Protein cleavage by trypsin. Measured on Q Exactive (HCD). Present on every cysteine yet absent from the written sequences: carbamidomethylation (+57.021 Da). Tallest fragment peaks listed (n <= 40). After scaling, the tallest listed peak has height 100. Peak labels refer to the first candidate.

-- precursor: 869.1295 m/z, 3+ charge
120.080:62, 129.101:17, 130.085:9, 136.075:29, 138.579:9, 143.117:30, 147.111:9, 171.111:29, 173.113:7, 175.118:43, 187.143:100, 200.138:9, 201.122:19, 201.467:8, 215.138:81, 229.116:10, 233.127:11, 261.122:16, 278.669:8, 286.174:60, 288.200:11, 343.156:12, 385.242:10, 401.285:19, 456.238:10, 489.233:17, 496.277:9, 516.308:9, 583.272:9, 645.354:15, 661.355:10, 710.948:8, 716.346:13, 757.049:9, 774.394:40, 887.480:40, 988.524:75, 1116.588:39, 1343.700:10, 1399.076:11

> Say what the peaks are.
mz,ion
175.118,y1
288.200,y2
401.285,y3
516.308,y4
645.354,y5
774.394,y6
887.480,y7
988.524,y8
1116.588,y9
1343.700,y11
215.138,b2
286.174,b3
385.242,b4
661.355,b6
496.277,b5-H2O
187.143,a2
143.117,int. AV-CO
171.111,int. AV
201.122,int. VE-CO
229.116,int. VE
233.127,int. PY-CO
261.122,int. PY
489.233,int. PYID
120.080,Imm-F
136.075,Imm-Y

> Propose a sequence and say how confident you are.
TLAVEFPYIDLNLQTLEEDIIR
Probability: 99%

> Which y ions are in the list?
y1, y2, y3, y4, y5, y6, y7, y8, y9 and y11.

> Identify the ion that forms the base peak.
m/z 187.143 is due to a2, that is, the first 2 residues (TL), charge 1+, minus CO.

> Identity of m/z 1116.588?
That peak, m/z 1116.588, is y9: the last 9 residues (QTLEEDIIR), charge 1+.